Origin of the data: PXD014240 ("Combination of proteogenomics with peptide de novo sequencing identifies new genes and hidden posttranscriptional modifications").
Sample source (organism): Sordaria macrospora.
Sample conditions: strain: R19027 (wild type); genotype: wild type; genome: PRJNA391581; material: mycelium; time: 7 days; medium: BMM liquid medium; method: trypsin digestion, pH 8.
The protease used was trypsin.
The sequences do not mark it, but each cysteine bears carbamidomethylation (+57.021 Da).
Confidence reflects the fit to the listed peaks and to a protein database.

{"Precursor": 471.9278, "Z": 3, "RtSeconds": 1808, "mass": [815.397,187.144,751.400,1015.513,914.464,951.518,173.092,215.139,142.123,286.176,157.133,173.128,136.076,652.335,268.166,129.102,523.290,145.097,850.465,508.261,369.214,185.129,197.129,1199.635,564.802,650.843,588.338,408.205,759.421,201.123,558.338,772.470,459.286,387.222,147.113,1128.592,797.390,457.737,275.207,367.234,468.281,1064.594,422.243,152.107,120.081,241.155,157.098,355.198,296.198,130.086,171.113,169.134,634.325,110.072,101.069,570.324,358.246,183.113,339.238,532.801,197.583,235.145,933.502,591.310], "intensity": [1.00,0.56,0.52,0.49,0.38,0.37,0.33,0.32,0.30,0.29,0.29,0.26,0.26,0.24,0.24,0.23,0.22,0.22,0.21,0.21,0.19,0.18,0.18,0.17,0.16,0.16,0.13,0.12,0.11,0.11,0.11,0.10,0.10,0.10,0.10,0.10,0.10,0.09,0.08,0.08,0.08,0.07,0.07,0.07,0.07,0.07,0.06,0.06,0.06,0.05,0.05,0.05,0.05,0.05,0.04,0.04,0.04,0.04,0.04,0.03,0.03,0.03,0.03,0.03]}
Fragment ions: y1-H2O (129.102), y1-NH3 (130.086), imm. Y (136.076), internal-TA-CO (145.097), y1 (147.113), internal-AL-CO (157.133), internal-TA (173.092), internal-TV-CO (173.128), internal-TV-H2O (183.113), internal-AL (185.129), a2 (187.144), b2-H2O (197.129), internal-TV (201.123), b2 (215.139), b3-H2O (268.166), y2 (275.207), b3 (286.176), y3-CH4SO (358.246), internal-TALT (387.222), y6(2+) (408.205), y3 (422.243), y7(2+) (457.737), y8(2+) (508.261), y4 (523.290), y9-CH4SO(2+) (532.801), y9(2+) (564.802), y5-CH4SO (588.338), y10-H2O(2+) (591.310), y11(2+) (650.843), y5 (652.335), y6-CH4SO (751.400), y6-H2O (797.390), y6 (815.397), y7-CH4SO (850.465), y7 (914.464), y8-CH4SO (951.518), y8 (1015.513), y9-CH4SO (1064.594), y9 (1128.592), y10 (1199.635)
Possible peptides:
- ITALTVYETM(+15.99)KK 0.99
Chemical formula: C63H108N14O20S
Calculated monoisotopic mass: 1412.7585 Da
Precursor error: +2.2 ppm
Bonds covered: 11 of 11
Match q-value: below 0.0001
Protein: Uncharacterized protein (SMACR_04869, A0A8S9A0G9)
Taxon: Sordaria macrospora
Precursor neutral mass: 1412.762 Da